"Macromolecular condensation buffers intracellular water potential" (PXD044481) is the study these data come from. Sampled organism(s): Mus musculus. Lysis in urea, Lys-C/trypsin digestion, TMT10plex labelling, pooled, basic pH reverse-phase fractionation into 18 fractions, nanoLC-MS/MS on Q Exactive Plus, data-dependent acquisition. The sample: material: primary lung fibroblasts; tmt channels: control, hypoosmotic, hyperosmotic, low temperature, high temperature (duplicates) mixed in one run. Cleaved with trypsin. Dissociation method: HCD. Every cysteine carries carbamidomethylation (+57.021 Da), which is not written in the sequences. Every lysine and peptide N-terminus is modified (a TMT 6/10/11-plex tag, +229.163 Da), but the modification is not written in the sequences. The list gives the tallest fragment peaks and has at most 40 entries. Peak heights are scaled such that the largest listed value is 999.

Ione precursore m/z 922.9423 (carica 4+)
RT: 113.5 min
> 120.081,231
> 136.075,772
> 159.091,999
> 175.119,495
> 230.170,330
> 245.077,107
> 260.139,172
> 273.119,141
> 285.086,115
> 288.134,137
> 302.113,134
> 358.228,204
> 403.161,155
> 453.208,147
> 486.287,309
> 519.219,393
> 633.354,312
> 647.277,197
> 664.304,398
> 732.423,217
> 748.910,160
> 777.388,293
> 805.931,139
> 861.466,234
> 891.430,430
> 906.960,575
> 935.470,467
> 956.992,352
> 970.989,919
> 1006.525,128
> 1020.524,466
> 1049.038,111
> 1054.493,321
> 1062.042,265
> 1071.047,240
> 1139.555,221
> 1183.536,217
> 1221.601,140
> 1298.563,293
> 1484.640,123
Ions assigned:
175.119,y1
453.208,y3
358.228,b1
486.287,b2
633.354,b3
732.423,b4
861.466,b5
1139.555,b7
748.910,b8++
805.931,b9++
906.960,b11++
935.470,b12++
970.989,b13++
1020.524,b14++
1071.047,b15++
1221.601,b17++
273.119,y2-NH3
664.304,y5-CH4SO
777.388,y6-CH4SO
891.430,y7-CH4SO
1054.493,y8-CH4SO
1183.536,y9-CH4SO
1298.563,y10-CH4SO
1484.640,y11-CH4SO
1006.525,b6-H2O
1062.042,b15-H2O++
245.077,internal DE
260.139,internal TW-CO
288.134,internal TW
302.113,internal WD
403.161,internal TWD
120.081,imm(F)
136.075,imm(Y)
159.091,imm(W)
230.170,tag ion
Top candidate: QQFVEYDKNSDGAVTWDEYNIQM(ox)YDR (probable)
Theoretical neutral mass: 3687.7193 Da | Precursor mass error: +5.6 ppm | Share of listed intensity explained: 90% | Backbone bonds with an ion: 16 of 25 | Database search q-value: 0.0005 | Organism: Mus musculus | Residues whose order the peaks leave open: Y6-D7, S10-D11, W16-D17, E18-M23, Y24-D25